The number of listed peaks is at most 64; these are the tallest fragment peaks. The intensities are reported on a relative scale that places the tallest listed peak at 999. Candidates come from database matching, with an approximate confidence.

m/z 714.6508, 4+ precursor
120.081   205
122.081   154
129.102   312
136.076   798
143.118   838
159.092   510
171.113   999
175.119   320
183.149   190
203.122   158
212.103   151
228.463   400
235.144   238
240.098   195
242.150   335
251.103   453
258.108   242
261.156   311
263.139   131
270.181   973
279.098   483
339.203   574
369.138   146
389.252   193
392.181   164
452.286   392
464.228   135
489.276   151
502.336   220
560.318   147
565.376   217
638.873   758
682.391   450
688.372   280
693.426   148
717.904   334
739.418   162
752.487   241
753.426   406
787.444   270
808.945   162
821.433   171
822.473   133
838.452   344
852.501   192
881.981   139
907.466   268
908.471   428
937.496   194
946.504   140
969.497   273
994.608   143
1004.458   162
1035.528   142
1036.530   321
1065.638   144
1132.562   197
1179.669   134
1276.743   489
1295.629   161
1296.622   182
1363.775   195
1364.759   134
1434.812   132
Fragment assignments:
mz,ion
129.102,y1-H2O
143.118,a2
171.113,b2
212.103,internal PN
240.098,internal QE-H2O
242.150,internal LQ
258.108,internal QE
261.156,y2
270.181,b3
339.203,internal PLQ
389.252,y3
452.286,internal PLQL
502.336,y4
565.376,internal PLQLI
638.873,y11 2+
682.391,y12 2+
693.426,internal PLQLIQ
717.904,y13 2+
739.418,b7
752.487,y6
753.426,y14 2+
808.945,y15-NH3 2+
852.501,b8
881.981,y16 2+
937.496,y17-NH3 2+
994.608,y8
1065.638,y9
1276.743,y11
1363.775,y12
1434.812,y13
Interpretation: AVVMPLQLIQEQAASPNAEIHILKNK (prob. 99%)
PTMs: none | Chemical formula: C127H215N35O37S | Intensity explained: 55% | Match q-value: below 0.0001 | From protein: Kinesin-like protein KIF22 (KIF22, Q14807) | Species: Homo sapiens | Neutral mass: 2854.574 Da

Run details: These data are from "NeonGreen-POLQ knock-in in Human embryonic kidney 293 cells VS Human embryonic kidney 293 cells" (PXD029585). The sample material stems from Homo sapiens. Recorded for this sample: strain: HEK-293T; material: nuclear extract; extract: mNeonGreen-Trap immunoprecipitation. The digest was prepared with trypsin. The spectra come from Orbitrap Exploris 480, and fragmentation was by HCD.